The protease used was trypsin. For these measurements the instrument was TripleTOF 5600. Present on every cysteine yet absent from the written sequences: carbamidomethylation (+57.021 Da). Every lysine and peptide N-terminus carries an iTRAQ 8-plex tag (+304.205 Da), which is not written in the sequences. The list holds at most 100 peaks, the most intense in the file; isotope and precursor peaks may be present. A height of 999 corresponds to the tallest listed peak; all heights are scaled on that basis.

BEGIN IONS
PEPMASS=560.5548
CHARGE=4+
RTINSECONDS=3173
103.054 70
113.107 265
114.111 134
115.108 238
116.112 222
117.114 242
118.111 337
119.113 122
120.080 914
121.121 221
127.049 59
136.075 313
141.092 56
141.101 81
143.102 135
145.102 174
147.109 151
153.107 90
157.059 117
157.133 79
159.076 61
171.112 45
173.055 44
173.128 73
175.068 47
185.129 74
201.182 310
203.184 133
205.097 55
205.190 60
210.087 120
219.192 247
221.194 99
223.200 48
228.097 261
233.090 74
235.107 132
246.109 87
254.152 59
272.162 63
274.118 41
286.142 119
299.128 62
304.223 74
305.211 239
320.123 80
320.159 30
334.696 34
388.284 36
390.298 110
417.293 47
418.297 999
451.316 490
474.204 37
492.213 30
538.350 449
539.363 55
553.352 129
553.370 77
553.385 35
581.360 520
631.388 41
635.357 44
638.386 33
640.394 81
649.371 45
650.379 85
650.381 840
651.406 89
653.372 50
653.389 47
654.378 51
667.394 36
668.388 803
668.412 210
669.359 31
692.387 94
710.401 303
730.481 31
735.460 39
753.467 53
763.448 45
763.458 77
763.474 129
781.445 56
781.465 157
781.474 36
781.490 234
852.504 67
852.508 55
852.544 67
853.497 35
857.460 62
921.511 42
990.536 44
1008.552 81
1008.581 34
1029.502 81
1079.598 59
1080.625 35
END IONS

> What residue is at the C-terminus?
That is lysine (K).

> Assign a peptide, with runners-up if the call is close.
1) LYSIASSALGDFGDSK (confidence 99%)

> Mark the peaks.
113.107  reporter
114.111  reporter
115.108  reporter
116.112  reporter
117.114  reporter
118.111  reporter
119.113  reporter
121.121  reporter
136.075  imm Y
157.133  int IA-28
159.076  int AS
171.112  int LG
173.055  int GD
185.129  int IA
205.097  int FG
228.097  int ASS-18
246.109  int ASS
305.211  whole tag
320.123  int GDF
390.298  a1
418.297  b1
451.316  y1
538.350  y2
553.370  a2
581.360  b2
635.357  y3-18
640.394  a3
650.381  b3-18
653.372  y3
668.388  b3
692.387  y4-18
710.401  y4
763.458  b4-18
781.474  b4
852.508  b5
857.460  y5
1008.581  b7-18
1029.502  y7
1079.598  b8-18